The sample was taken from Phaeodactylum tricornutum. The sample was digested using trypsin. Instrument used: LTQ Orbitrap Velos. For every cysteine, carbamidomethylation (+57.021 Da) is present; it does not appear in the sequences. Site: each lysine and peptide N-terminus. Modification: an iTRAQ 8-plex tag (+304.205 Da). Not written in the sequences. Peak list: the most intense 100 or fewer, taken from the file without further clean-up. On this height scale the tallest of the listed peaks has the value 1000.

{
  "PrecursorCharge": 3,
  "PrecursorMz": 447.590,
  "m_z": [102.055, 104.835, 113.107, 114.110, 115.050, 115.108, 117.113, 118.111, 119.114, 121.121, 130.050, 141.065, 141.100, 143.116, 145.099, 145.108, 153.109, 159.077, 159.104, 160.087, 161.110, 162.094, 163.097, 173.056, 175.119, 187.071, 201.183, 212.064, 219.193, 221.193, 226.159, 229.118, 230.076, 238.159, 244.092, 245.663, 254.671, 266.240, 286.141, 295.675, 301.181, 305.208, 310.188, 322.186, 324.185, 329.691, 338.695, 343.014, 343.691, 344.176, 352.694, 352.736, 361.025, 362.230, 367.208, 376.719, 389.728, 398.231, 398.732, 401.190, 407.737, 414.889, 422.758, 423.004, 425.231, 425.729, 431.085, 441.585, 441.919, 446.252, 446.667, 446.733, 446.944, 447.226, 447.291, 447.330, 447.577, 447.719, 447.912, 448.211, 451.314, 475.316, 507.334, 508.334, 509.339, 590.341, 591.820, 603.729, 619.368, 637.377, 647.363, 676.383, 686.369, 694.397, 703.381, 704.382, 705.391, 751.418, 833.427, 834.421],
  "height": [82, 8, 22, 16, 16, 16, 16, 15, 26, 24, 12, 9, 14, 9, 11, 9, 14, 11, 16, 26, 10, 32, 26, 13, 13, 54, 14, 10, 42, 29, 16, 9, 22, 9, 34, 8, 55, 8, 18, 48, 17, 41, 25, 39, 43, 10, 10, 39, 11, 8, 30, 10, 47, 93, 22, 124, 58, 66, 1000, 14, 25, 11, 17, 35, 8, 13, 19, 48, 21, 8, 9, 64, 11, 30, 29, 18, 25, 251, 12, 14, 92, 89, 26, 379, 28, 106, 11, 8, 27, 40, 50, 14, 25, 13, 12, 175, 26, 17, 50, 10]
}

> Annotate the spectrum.
451.314: y1, 226.159: y1++, 508.334: y2, 254.671: y2++, 637.377: y3, 694.397: y4, 751.418: y5, 362.230: b1, 475.316: b2, 590.341: b3, 647.363: b4, 704.382: b5, 833.427: b6, 619.368: y3-H2O, 310.188: y3-H2O++, 676.383: y4-H2O, 338.695: y4-H2O++, 367.208: y5-H2O++, 686.369: b5-H2O, 441.585: p-H2O+++, 230.076: internal DGG, 244.092: internal GGE, 102.055: immonium E, 305.208: intact tag, 113.107: reporter, 114.110: reporter, 115.108: reporter, 117.113: reporter, 118.111: reporter, 119.114: reporter, 121.121: reporter, 441.919: p-H2O+++ M+1, 509.339: y2 M+1, 705.391: b5 M+1

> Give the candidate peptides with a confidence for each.
1) GIDGGEGK, probability 99%

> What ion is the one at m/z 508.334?
The signal at m/z 508.334 is annotated y2: the last 2 residues (GK), charge 1+.

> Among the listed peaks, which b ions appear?
b1, b2, b3, b4, b5 and b6.